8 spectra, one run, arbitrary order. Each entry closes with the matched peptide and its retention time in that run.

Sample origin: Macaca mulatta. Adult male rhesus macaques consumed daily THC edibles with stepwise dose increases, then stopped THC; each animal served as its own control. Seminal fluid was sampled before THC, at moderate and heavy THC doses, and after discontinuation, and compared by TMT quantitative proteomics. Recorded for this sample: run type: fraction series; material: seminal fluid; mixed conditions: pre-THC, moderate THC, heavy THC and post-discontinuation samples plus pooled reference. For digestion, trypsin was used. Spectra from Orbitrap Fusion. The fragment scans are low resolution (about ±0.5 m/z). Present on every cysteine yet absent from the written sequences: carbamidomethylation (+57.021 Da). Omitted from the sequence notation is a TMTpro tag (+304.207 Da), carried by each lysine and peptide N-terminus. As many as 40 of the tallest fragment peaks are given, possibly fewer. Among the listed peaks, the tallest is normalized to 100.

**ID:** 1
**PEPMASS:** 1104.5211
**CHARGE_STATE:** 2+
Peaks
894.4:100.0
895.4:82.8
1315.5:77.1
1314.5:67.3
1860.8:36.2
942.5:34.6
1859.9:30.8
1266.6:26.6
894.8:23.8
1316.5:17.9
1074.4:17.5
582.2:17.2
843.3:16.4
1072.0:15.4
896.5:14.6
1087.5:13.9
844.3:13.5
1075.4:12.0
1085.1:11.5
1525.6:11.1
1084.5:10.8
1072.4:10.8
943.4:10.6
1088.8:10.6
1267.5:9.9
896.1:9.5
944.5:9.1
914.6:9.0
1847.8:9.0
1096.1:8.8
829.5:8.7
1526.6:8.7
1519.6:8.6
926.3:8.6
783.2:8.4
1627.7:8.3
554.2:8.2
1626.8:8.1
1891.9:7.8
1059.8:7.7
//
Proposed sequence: GGYTCVCPDGFLLDSSR
Confidence: 0.99
Other contenders: none found
Ion assignments:
mz,ion
554.2,a3 or y10(2+)
582.2,b3
843.3,b5
894.4,y8
942.5,b6
943.4,b6 M+1
1074.4,a7
1084.5,b7-H2O
1266.6,y11
1267.5,y11 M+1
1314.5,b9
1525.6,y13
1526.6,y13 M+1
1626.8,y14
1627.7,y14 M+1
1859.9,b14
1860.8,b14 M+1
RT: 88.1 min

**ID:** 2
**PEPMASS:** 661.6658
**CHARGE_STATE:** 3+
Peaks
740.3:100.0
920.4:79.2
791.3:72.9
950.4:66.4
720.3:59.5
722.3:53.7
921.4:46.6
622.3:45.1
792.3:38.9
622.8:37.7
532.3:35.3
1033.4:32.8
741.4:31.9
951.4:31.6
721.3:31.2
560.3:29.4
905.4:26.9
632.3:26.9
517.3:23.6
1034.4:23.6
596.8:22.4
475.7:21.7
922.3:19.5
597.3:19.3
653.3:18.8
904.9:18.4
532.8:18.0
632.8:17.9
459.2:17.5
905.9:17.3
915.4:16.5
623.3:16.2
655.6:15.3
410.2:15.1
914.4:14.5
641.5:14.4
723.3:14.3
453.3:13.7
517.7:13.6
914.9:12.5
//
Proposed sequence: CSTSPLLEACTFHR
Confidence: 0.99
Other contenders: none found
Ion assignments:
mz,ion
459.2,y3
517.3,y8(2+)
532.3,b7(2+)
560.3,y4
596.8,b8(2+)
622.3,y10(2+)
632.3,b9(2+)
653.3,b3
655.6,parent-H2O(3+)
720.3,y5
721.3,y5 M+1
722.3,b4-H2O
723.3,b4-H2O M+1
740.3,b4
741.4,b4 M+1
791.3,y6
792.3,y6 M+1
905.4,b13(2+)
920.4,y7
921.4,y7 M+1
950.4,b6
951.4,b6 M+1
1033.4,y8
1034.4,y8 M+1
RT: 66.7 min

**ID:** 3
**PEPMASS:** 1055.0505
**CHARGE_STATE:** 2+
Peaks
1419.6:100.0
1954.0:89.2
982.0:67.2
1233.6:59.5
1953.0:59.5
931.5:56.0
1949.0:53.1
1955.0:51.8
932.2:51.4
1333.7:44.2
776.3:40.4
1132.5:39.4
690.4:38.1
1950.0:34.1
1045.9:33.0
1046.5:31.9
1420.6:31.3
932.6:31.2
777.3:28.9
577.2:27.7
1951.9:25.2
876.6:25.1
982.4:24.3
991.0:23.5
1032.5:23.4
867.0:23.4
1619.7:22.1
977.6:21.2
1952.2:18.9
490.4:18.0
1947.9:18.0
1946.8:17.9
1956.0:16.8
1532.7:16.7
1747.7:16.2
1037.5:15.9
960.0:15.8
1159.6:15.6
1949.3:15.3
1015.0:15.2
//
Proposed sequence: GQSISVTSIRPCAAETQ
Confidence: 0.99
Other contenders: none found
Ion assignments:
mz,ion
490.4,b2
577.2,b3
690.4,b4
776.3,y7
867.0,b14(2+)
876.6,b6
931.5,b15(2+)
932.2,y8
977.6,b7
982.0,b16(2+)
1045.9,parent-H2O(2+)
1132.5,y10
1159.6,b9-H2O
1233.6,y11
1333.7,b10
1419.6,y13
1420.6,y13 M+1
1532.7,y14
1619.7,y15
1747.7,y16
RT: 65.0 min

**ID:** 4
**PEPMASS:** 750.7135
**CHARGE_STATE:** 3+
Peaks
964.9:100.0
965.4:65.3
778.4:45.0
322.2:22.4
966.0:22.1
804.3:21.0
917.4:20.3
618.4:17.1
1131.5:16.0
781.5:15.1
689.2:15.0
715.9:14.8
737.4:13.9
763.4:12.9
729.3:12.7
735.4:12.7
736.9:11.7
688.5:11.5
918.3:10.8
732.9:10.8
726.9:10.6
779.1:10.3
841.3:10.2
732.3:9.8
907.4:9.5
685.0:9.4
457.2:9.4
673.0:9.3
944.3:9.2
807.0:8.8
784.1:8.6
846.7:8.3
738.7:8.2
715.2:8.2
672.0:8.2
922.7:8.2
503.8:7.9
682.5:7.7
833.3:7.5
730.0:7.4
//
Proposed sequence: TIVCPMIDVIDHDDFR
Confidence: 0.99
Other contenders: none found
Ion assignments:
mz,ion
322.2,y2
503.8,b6(2+)
618.4,b3
688.5,y11(2+)
689.2,y5
736.9,y12(2+)
778.4,b4
781.5,b11(2+)
804.3,y6
907.4,b13(2+)
917.4,y7
918.3,y7 M+1
964.9,b14(2+)
1131.5,y9
RT: 99.3 min

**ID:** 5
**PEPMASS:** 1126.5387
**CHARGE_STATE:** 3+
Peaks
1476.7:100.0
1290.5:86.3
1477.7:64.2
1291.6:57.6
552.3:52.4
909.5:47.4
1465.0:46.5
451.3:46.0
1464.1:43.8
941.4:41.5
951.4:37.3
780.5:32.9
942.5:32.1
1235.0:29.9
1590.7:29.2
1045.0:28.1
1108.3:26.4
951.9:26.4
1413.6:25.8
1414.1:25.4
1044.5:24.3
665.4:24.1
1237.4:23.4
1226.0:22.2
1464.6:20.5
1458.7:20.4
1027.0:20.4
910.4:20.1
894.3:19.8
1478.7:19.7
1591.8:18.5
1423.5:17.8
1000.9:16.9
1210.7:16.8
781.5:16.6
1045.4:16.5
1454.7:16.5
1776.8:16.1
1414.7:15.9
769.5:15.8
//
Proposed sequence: STYLGDWYSVNWM(+15.99)EDSDVEDLTK
Confidence: 0.99
Other contenders: none found
Ion assignments:
mz,ion
451.3,y1
552.3,y2
665.4,y3
769.5,b4
780.5,y4
781.5,y4 M+1
894.3,y12(2+)
909.5,y5
910.4,y5 M+1
941.4,b6
951.4,y13(2+)
1000.9,y14(2+)
1027.0,b14(2+)
1044.5,y15(2+)
1210.7,y8
1226.0,b18-H2O(2+)
1235.0,b18(2+)
1290.5,b8
1291.6,b8 M+1
1413.6,b21(2+)
1454.7,y10
1458.7,b10-H2O
1464.1,b22(2+)
1476.7,b10
1477.7,b10 M+1
1590.7,b11
1591.8,b11 M+1
1776.8,b12
RT: 113.3 min

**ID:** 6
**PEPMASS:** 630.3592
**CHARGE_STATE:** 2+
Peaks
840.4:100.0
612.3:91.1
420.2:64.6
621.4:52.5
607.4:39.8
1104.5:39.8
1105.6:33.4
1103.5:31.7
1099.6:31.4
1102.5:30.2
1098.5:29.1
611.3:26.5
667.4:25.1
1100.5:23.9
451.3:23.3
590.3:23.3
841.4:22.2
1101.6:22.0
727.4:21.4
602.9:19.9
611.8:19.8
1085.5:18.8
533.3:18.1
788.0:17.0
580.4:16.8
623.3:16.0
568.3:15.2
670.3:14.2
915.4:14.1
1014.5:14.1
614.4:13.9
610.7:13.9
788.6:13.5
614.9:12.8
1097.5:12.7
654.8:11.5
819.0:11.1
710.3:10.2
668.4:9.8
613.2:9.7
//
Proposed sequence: DLGPPMVAR
Confidence: 0.99
Other contenders: none found
Ion assignments:
mz,ion
420.2,b1
533.3,b2
590.3,b3
621.4,parent-H2O(2+)
670.3,y6
710.3,y7-NH3
727.4,y7
840.4,y8
841.4,y8 M+1
915.4,b6
1014.5,b7
1085.5,b8
RT: 62.6 min

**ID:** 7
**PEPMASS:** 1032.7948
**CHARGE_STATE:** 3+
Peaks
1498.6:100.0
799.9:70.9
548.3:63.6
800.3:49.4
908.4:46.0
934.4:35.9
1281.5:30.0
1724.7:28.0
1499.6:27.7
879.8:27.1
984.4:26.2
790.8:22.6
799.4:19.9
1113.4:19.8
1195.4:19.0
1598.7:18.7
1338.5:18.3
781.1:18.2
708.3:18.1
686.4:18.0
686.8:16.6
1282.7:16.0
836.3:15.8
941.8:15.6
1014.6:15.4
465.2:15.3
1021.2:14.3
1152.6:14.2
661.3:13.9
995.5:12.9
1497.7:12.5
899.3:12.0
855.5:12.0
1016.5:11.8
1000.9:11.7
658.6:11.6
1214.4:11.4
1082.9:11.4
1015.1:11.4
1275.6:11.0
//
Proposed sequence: CPVCLSMEGCPEGTTEEM(+15.99)CPK
Confidence: 0.99
Other contenders: none found
Ion assignments:
mz,ion
465.2,b1
548.3,y2
661.3,b3
686.8,y9(2+)
708.3,y3
790.8,y11-H2O(2+)
799.9,y11(2+)
855.5,y4
879.8,y12(2+)
908.4,y13(2+)
934.4,b5
941.8,b14(2+)
984.4,y5
1113.4,y6
1152.6,b7
1195.4,b18(2+)
1214.4,y7
1281.5,b8
1338.5,b9
1498.6,b10
1499.6,b10 M+1
1598.7,y11
1724.7,b12
RT: 74.7 min

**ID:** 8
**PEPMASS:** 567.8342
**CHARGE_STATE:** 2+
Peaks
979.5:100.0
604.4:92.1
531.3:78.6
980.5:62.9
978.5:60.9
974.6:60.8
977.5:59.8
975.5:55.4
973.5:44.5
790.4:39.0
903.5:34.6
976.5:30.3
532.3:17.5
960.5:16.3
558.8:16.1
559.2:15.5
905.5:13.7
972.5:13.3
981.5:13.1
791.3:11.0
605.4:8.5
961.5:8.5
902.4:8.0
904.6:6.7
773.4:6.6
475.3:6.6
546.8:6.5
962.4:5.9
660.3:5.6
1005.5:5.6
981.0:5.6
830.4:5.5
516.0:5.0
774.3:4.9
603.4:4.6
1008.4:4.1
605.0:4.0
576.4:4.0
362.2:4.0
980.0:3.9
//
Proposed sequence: GLEWLGR
Confidence: 0.90
Other contenders: GLEWIGR 0.05
These differ only by I and L, which have the same mass.
Ion assignments for the leading candidate:
mz,ion
362.2,b1
475.3,b2
531.3,y4
532.3,y4 M+1
558.8,parent-H2O(2+)
576.4,a3
604.4,b3
660.3,y5
773.4,y6
790.4,b4
791.3,b4 M+1
903.5,b5
904.6,b5 M+1
960.5,b6
961.5,b6 M+1
RT: 75.4 min